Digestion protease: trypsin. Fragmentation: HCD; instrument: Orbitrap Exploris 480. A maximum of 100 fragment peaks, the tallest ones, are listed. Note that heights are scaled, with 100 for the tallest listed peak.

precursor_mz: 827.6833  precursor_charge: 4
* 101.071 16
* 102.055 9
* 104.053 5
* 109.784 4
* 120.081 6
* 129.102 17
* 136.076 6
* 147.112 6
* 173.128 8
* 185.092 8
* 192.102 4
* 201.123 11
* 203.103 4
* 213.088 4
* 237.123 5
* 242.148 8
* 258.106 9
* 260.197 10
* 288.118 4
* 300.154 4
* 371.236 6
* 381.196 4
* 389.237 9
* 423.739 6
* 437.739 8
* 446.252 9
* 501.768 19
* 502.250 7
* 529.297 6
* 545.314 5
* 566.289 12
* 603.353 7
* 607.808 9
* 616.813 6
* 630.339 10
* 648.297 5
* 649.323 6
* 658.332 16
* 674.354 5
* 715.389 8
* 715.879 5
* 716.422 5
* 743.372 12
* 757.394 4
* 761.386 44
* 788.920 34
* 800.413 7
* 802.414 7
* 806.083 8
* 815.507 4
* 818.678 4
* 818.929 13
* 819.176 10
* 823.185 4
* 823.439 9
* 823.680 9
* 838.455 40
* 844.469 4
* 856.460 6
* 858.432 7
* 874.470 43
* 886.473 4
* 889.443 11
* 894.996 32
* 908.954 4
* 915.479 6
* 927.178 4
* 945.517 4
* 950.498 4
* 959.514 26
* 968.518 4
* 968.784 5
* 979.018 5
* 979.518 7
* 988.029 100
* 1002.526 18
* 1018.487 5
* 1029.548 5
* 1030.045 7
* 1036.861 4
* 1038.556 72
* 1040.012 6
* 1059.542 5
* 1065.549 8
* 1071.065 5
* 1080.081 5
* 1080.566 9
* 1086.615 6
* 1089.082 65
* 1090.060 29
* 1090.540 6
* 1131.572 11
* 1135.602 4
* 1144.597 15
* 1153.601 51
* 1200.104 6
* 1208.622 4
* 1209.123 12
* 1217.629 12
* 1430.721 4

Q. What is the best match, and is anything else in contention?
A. ISEKATMLQETTGELVFEVDRDANKIEIK
Estimated probability: 0.99
Runners-up: none in contention

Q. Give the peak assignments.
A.
147.112: y1
260.197: y2
389.237: y3
815.507: y7
715.389: y12++
788.920: y13++
838.455: y14++
894.996: y15++
959.514: y16++
988.029: y17++
1038.556: y18++
1089.082: y19++
1153.601: y20++
1217.629: y21++
1065.549: y28+++
201.123: b2
529.297: b5
630.339: b6
761.386: b7
381.196: b7++
874.470: b8
437.739: b8++
1002.526: b9
501.768: b9++
1131.572: b10
566.289: b10++
616.813: b11++
129.102: y1-H2O
979.018: y17-H2O++
979.518: y17-NH3++
1029.548: y18-H2O++
1030.045: y18-NH3++
1080.081: y19-H2O++
1080.566: y19-NH3++
1144.597: y20-H2O++
1208.622: y21-H2O++
1209.123: y21-NH3++
743.372: b7-H2O
856.460: b8-H2O
607.808: b11-H2O++
658.332: b12-H2O++
173.128: a2
823.185: precursor-H2O++++
185.092: internal TT-H2O
203.103: internal TT
242.148: internal LQ
258.106: internal QE
288.118: internal TGE
300.154: internal GEL
101.071: Q immonium
102.055: E immonium
104.053: M immonium
120.081: F immonium
823.439: precursor-H2O++++ isotope

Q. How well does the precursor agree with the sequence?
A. By calculation the m/z is 827.6827, which means an error of +0.7 ppm.

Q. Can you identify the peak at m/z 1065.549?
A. The ion y28+++ accounts for m/z 1065.549: the last 28 residues (SEKATMLQETTGELVFEVDRDANKIEIK), charge 3+.